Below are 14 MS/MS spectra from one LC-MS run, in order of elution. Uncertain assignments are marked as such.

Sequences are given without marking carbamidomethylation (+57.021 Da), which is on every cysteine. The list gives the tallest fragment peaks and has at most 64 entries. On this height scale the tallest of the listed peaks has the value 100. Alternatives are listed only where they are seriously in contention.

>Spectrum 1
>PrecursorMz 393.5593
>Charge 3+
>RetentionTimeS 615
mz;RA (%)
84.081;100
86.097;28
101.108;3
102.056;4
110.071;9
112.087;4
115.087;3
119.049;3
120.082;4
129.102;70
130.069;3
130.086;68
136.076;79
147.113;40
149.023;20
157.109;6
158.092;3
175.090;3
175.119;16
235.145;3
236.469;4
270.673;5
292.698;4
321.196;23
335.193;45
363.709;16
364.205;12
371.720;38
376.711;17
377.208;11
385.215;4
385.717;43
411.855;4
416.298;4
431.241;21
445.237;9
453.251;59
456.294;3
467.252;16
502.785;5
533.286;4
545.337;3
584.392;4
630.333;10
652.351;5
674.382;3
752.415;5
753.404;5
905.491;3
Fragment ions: 147.113 y1 +K; 157.109 b2++ +RR; 270.673 b4++ +LN; 335.193 b5++ +E; 385.717 b6++ +T; 467.252 b7++ +Y; 129.102 y1-H2O; 130.086 y1-NH3; 502.785 y8-H2O++; 652.351 b5-NH3; 752.415 b6-H2O; 753.404 b6-NH3; 376.711 b6-H2O++; 377.208 b6-NH3++; 84.081 imm. K-NH3; 86.097 imm. L/I; 101.108 imm. K; 102.056 imm. E; 112.087 imm. R-NH3; 136.076 imm. Y
Putative peptide: RRLNETYVK
Estimated probability: 95%
Lower-ranked matches: nothing close

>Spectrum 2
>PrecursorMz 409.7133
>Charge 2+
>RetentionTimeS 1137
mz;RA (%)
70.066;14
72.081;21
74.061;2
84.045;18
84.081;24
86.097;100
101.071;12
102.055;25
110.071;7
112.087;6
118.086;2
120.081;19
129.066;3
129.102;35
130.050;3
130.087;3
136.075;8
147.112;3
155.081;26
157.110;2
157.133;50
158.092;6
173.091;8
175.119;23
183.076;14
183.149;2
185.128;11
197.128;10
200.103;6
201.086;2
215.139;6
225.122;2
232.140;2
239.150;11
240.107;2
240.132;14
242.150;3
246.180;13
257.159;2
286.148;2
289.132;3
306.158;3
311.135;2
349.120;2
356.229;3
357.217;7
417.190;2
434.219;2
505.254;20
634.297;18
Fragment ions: 175.119 y1 +R; 306.158 y2 +M; 434.219 y3 +Q; 505.254 y4 +A; 634.297 y5 +E; 185.128 b2 +AL; 157.110 y1-H2O; 158.092 y1-NH3; 289.132 y2-NH3; 417.190 y3-NH3; 157.133 a2; 173.091 int(EA-CO); 183.076 int(EA-H2O); 200.103 int(AQ); 201.086 int(EA); 84.045 imm. E-H2O; 86.097 imm. L/I; 101.071 imm. Q; 102.055 imm. E; 112.087 imm. R-NH3
Putative peptide: ALEAQMR
Estimated probability: 85%
Lower-ranked matches: other, 15%

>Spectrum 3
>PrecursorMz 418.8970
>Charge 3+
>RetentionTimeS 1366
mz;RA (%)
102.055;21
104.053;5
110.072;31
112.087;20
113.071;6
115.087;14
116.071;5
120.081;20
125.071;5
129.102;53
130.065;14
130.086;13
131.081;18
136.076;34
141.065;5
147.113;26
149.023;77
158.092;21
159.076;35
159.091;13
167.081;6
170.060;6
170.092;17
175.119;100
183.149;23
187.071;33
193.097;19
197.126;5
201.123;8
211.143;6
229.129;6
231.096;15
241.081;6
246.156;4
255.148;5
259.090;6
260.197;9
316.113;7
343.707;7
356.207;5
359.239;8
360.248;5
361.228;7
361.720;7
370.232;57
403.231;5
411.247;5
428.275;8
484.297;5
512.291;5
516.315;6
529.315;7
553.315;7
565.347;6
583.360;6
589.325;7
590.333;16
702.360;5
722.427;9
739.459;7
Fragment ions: 175.119 y1 +R; 428.275 y3 +PR; 529.315 y4 +T; 739.459 y6 +PI; 370.232 y6++; 484.297 y8++ +EV; 159.076 b2 +TG; 158.092 y1-NH3; 411.247 y3-NH3; 512.291 y4-NH3; 722.427 y6-NH3; 361.228 y6-H2O++; 361.720 y6-NH3++; 141.065 b2-H2O; 131.081 a2; 316.113 int(GEE); 565.347 int(PITPR); 102.055 imm. E; 112.087 imm. R-NH3
Putative peptide: TGEEVPITPRR
Estimated probability: 75%
Lower-ranked matches: other, 25%

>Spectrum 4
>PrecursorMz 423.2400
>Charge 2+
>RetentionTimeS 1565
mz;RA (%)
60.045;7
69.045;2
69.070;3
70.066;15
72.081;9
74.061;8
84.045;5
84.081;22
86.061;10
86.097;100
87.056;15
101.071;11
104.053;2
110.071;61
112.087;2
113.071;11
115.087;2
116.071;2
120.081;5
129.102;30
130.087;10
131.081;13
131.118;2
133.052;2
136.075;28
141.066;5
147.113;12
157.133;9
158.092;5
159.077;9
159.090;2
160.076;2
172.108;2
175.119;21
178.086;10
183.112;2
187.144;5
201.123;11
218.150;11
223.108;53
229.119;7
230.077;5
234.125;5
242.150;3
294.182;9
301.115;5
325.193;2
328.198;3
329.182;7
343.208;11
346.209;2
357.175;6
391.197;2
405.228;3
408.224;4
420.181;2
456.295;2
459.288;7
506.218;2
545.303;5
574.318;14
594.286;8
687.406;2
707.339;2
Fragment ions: 147.113 y1 +K; 218.150 y2 +A; 346.209 y3 +Q; 459.288 y4 +L; 574.318 y5 +D; 687.406 y6 +I; 159.077 b2 +GT; 129.102 y1-H2O; 130.087 y1-NH3; 201.123 y2-NH3; 328.198 y3-H2O; 329.182 y3-NH3; 141.066 b2-H2O; 131.081 a2; 357.175 int(DLQ); 74.061 imm. T; 84.045 imm. Q-NH3; 84.081 imm. K-NH3; 86.097 imm. L/I; 101.071 imm. Q
Putative peptide: GTIDLQAK
Estimated probability: 95%
Lower-ranked matches: nothing close

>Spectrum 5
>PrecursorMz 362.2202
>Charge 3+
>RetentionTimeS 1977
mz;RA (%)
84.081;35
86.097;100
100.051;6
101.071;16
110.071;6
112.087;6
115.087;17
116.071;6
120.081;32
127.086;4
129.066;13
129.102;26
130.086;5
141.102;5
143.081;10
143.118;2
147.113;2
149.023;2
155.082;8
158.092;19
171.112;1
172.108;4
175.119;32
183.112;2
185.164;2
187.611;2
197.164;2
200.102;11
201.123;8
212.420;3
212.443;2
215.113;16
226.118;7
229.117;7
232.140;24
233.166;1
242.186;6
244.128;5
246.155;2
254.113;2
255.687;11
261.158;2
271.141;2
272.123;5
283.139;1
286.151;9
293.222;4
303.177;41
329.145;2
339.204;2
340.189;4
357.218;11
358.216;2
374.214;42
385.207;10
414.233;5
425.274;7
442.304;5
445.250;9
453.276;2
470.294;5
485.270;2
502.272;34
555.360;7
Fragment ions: -
Putative peptide: unidentified

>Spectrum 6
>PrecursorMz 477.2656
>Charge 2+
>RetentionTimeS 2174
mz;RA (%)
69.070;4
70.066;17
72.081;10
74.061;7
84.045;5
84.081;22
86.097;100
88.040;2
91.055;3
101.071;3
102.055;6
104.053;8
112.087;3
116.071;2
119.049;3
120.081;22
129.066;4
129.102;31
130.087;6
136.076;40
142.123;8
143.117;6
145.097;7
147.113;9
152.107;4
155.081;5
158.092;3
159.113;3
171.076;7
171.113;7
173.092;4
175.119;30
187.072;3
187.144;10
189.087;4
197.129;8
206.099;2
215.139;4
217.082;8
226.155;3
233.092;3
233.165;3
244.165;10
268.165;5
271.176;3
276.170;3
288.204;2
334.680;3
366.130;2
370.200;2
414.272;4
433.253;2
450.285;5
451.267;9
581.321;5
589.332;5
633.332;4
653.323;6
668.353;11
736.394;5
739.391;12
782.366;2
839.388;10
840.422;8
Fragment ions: -
Putative peptide: not identified

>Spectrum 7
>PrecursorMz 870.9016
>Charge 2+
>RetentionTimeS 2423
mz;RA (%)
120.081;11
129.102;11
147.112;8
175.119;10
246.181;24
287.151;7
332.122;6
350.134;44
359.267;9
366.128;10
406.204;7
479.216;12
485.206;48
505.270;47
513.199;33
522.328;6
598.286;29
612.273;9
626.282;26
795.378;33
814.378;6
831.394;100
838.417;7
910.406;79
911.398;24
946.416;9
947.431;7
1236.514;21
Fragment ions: 175.119 y1 +R; 406.204 y4 +GSS; 505.270 y5 +V; 831.394 y8 +PND; 946.416 y9 +D; 795.378 b7; 910.406 b8 +D; 1236.514 b11 +PND; 814.378 y8-NH3; 120.081 imm. F
Putative peptide: ATFRFGDDPNDVGSSR
Estimated probability: 90%
Lower-ranked matches: nothing close

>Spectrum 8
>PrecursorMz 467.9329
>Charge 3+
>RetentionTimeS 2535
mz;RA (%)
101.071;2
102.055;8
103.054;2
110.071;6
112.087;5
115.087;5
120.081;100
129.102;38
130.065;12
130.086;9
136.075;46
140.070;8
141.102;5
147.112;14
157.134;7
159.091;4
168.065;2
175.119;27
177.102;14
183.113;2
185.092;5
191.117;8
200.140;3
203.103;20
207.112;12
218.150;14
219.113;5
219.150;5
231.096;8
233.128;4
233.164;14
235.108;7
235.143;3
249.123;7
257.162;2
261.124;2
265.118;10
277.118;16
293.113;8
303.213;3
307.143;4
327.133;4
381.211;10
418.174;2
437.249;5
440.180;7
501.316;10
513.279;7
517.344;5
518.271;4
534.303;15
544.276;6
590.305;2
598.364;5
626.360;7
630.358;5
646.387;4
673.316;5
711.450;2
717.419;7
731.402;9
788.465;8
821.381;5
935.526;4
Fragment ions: 175.119 y1 +R; 437.249 y3 +YV; 534.303 y4 +P; 513.279 b4; 626.360 b5 +I; 257.162 y2-NH3; 101.071 a1; 200.140 a2; 598.364 a5; 102.055 imm. E; 112.087 imm. R-NH3; 136.075 imm. Y
Putative peptide: QVREIIEPYVR
Estimated probability: 60%
Lower-ranked matches: other, 40%

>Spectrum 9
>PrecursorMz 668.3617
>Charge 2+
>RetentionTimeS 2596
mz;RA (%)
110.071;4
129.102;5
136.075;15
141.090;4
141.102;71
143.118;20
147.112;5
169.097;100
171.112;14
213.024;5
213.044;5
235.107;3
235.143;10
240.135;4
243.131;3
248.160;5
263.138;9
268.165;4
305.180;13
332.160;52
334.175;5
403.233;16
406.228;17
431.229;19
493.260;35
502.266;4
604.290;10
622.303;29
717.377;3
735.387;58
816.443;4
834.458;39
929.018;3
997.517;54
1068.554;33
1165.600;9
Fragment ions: -
Putative peptide: no confident match

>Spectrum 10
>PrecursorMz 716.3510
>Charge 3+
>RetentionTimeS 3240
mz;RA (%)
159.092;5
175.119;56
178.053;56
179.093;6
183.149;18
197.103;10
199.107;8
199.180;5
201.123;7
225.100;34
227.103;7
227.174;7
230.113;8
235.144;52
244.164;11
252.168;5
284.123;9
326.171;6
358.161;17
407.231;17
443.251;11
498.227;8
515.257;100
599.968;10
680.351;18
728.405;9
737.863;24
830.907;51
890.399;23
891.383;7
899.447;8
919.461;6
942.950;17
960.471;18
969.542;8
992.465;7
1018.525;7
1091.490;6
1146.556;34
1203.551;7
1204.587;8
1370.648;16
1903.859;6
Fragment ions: 175.119 y1 +R; 515.257 y5; 890.399 y8 +PYD; 680.351 y12++; 737.863 y13++ +D; 830.907 y14++ +W; 942.950 y16++ +SH; 498.227 y5-NH3; 235.144 a2; 197.103 int(SH-CO); 201.123 int(VT); 225.100 int(SH); 284.123 int(PAD); 159.092 imm. W
Putative peptide: YVSHWDVTRLPYDGPADR
Estimated probability: 90%
Lower-ranked matches: nothing close

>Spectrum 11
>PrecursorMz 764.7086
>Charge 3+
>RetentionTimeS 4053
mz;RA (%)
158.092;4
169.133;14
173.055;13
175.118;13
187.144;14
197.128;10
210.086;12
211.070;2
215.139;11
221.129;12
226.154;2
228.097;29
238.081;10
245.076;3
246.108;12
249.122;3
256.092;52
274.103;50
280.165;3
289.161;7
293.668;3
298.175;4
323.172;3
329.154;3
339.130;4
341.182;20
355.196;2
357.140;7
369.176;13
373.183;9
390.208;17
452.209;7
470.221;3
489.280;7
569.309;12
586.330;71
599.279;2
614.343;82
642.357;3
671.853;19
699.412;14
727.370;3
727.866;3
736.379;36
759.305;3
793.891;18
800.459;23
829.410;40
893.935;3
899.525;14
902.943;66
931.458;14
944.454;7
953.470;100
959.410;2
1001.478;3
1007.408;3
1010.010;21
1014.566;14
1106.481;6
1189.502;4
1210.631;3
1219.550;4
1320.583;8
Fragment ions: -
Putative peptide: none found

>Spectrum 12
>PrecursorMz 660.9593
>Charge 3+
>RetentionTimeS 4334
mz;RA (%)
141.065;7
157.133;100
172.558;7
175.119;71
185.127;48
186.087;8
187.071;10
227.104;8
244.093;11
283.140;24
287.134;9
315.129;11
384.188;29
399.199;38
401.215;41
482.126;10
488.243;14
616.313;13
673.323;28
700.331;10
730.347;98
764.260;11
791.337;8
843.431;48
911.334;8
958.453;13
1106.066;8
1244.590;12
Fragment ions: -
Putative peptide: none found

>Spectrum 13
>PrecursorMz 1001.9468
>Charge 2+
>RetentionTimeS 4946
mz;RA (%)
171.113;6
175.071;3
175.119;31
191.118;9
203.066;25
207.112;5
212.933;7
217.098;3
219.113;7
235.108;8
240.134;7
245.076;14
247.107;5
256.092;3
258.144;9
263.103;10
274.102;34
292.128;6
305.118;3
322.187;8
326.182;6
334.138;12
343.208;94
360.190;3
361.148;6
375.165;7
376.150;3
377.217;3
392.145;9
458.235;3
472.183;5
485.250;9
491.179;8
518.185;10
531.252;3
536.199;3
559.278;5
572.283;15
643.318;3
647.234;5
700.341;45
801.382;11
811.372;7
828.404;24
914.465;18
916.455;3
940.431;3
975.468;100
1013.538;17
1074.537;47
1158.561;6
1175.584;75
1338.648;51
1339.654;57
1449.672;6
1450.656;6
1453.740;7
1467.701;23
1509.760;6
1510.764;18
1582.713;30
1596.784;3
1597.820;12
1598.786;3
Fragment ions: -
Putative peptide: not identified

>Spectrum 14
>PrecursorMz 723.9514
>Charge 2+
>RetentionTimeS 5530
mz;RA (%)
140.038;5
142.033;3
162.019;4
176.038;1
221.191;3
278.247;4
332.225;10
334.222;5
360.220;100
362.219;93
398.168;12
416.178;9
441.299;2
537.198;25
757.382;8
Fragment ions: -
Putative peptide: no peptide assigned

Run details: Organism: Hyphomicrobium sp. MC8b. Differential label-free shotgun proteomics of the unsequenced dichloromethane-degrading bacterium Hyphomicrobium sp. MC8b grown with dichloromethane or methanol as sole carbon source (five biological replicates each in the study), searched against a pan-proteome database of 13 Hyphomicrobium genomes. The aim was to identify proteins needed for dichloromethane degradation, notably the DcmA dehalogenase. Sample details: strain: MC8b; material: cells; medium: mineral minimal medium; time: exponential phase; genome: PRJEB40967. Protein digestion was performed with trypsin. The instrument was Q Exactive HF.